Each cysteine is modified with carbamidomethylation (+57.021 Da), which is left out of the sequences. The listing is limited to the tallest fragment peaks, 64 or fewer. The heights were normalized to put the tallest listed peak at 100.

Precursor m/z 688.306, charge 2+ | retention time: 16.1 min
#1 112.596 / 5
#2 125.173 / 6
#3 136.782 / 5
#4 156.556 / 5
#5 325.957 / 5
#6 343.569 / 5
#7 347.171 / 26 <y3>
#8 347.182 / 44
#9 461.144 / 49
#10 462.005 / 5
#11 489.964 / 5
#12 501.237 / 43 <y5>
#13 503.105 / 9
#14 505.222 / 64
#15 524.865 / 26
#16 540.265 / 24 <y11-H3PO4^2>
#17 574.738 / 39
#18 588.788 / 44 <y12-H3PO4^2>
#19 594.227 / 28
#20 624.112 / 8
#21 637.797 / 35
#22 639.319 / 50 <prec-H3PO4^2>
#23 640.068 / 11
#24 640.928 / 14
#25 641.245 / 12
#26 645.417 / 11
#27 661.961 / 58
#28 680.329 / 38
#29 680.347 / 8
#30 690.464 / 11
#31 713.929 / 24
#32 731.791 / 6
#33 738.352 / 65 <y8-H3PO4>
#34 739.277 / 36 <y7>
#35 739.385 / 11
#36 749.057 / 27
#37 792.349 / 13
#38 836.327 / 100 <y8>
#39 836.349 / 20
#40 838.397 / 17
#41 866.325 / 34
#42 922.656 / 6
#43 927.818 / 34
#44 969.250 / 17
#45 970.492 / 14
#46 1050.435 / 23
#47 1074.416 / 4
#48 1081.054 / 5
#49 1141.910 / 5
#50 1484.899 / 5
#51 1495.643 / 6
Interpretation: TPQNVPAS[+79.9663]PGGDR
Confidence in the match: 99%
Modified residues: phosphorylation on S8; Molecular formula: C53H87N18O23P; Monoisotopic mass: 1374.5929 Da; Matched intensity: 33%; Bonds covered: 4 of 12; Stretches of unproven order: T1-V5, A7-S8, P9-G10, G11-R13

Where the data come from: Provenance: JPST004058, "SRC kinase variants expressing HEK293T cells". The specimen is from Homo sapiens. The sample: strain: HEK293T; material: cell lysate; extract: TiO2 phosphopeptide enrichment. Protein digestion was performed with trypsin.